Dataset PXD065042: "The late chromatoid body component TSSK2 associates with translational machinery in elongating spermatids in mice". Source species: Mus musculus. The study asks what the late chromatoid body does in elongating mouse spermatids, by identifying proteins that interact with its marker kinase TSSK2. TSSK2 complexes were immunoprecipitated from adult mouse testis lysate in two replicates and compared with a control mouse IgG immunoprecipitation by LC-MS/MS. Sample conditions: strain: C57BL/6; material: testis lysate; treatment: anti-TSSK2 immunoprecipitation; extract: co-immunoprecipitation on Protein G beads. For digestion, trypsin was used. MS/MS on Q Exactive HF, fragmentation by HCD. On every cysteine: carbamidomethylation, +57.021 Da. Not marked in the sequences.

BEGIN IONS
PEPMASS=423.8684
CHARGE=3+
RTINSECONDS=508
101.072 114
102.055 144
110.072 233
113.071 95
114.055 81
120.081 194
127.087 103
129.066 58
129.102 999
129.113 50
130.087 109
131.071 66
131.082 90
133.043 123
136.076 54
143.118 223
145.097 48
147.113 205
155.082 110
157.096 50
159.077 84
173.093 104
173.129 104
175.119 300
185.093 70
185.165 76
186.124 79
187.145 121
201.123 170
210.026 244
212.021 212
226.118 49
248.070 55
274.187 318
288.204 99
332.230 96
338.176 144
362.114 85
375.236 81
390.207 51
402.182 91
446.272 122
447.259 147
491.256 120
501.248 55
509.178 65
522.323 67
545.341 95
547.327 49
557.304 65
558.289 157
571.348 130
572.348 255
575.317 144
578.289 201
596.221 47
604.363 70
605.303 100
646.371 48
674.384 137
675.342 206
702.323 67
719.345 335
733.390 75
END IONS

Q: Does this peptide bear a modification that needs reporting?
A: None.

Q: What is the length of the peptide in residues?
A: Its length is 11 residues.

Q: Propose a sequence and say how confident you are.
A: CSNFSVQDGKK (99%)

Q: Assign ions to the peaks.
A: y1-H2O (129.102) | y1 (147.113) | imm. F (120.081) | y5-NH3 (558.289) | y4 (447.259) | y5 (575.317) | y6 (674.384) | a1 (133.043) | imm. Q (101.072) | y1-NH3 (130.087) | y3 (332.230) | b3 (362.114) | b4 (509.178) | y5-H2O (557.304) | b2 (248.070) | b5 (596.221)

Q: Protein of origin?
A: Meiosis-specific coiled-coil domain-containing protein MEIOC (Meioc, A2AG06), residues 347 to 357.

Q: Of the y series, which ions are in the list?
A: y1, y3, y4, y5 and y6.

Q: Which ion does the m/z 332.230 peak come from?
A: The peak at m/z 332.230 is assigned to y3, which represents the last 3 residues (GKK), charge 1+.

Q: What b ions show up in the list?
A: b2, b3, b4 and b5.